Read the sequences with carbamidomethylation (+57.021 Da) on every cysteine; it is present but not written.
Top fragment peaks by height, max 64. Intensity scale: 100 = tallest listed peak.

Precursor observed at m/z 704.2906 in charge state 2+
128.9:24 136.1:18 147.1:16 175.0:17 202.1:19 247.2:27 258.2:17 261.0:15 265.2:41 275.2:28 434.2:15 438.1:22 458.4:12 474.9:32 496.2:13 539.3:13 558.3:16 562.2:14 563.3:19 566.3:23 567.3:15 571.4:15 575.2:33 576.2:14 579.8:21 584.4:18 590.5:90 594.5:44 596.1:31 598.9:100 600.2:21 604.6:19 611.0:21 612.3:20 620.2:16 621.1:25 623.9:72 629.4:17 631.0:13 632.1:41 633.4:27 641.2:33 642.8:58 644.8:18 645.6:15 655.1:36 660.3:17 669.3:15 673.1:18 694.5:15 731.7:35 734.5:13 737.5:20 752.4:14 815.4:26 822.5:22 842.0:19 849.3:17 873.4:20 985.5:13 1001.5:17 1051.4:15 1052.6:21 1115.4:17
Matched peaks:
147.1  y1 +K
275.2  y2 +Q
438.1  y3 +Y
539.3  y4 +T
815.4  y6 +M[Oxidation]E
558.3  y9 2+ +DNA
258.2  y2-NH3
575.2  b5-H2O
265.2  a2
1115.4  y9 or b9-H2O
136.1  immonium Y
Top hit: EYDNAM[Oxidation]ETYQK
Posterior probability: 0.90
Mods: oxidation on M6
Formula: C59H86N14O24S
Theoretical neutral mass: 1406.5660 Da
Matched intensity: 16%
Bond coverage: 6 of 10
Neutral mass: 1406.567 Da
Order not fixed by the main ion series: E1-Y2, D3-A5, M6-E7

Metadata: The sample was prepared from Arabidopsis thaliana. Experimental condition: treatment: CLE45 peptide; material: roots; dose: 20 nM; time: 3 h treatment; extract: anti-GFP immunoprecipitate, gel lane 15-250 kDa. The proteins underwent trypsin digestion. Instrument | Orbitrap Fusion. Fragment tolerance: 0.5 m/z.